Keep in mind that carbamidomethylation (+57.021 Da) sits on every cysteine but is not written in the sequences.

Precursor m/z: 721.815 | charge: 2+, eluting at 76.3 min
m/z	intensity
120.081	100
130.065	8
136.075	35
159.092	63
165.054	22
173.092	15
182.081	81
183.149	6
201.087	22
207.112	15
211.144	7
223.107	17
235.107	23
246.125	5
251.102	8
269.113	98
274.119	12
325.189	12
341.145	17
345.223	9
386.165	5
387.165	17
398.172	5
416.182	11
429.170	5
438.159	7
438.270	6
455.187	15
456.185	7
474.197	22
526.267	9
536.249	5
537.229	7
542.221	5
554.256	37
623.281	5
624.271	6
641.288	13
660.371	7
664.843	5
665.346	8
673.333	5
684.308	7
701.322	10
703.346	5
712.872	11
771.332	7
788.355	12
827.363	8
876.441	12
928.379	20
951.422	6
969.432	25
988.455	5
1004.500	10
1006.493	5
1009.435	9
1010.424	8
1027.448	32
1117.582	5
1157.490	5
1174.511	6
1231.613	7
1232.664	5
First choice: AEWSPAGDNVFSY
Est. probability: 99%
Chemical formula: C66H87N15O22; Matched intensity: 72%; Backbone bonds with an ion: 7 of 12; Organism: Rattus norvegicus
Interpreted peaks:
182.081	y1 +Y
269.113	y2 +S
416.182	y3 +F
969.432	y9
201.087	b2 +AE
387.165	b3 +W
474.197	b4 +S
928.379	b9
1027.448	b10 +V
1174.511	b11 +F
251.102	y2-H2O
398.172	y3-H2O
951.422	y9-H2O
456.185	b4-H2O
1009.435	b10-H2O
1010.424	b10-NH3
1157.490	b11-NH3
173.092	a2
207.112	int. FS-CO
235.107	int. FS
246.125	int. WS-CO
274.119	int. WS
341.145	int. PAGD
386.165	int. GDNV
455.187	int. PAGDN
554.256	int. PAGDNV
120.081	imm. F
136.075	imm. Y
159.092	imm. W

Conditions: The sample was obtained from Rattus norvegicus. Sample conditions: material: decellularized polycaprolactone fiber reinforced biotube. The digestion used trypsin. Fragmentation by HCD; spectra measured on Orbitrap Fusion.